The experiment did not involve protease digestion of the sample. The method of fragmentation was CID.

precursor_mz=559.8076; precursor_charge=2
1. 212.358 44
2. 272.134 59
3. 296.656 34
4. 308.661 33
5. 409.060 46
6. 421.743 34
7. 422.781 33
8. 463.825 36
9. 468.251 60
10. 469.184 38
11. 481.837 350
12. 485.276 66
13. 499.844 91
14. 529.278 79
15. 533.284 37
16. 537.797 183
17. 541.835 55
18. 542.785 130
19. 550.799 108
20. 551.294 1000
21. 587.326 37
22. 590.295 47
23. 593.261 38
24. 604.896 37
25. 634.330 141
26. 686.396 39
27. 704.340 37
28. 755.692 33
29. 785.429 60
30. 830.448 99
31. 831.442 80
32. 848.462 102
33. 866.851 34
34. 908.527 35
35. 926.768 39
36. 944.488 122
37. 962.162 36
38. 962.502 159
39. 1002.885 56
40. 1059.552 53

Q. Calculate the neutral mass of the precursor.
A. 1117.601 Da; that is (m/z − 1.00728) times 2.

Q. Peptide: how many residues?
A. A total of 9 residues.

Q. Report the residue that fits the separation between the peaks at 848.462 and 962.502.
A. They sit 114.040 apart, and that matches asparagine (N) (residue mass 114.043).

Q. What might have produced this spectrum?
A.
1) RNYVTPVNR: confident

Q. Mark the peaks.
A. {"y2-NH3": 272.13, "b5-H2O++": 308.66, "y4-NH3": 468.25, "y4": 485.28, "b4": 533.28, "parent-H2O++": 550.80, "parent-NH3++": 551.29, "b5": 634.33, "b7": 830.45, "y7-NH3": 831.44, "y7": 848.46, "b8": 944.49, "y8": 962.50}

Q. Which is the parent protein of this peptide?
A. Growth factor receptor-bound protein 2 (GRB2, P62993), residues 207 to 215.

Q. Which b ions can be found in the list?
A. b4, b5, b7 and b8.

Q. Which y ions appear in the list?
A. y4, y7 and y8.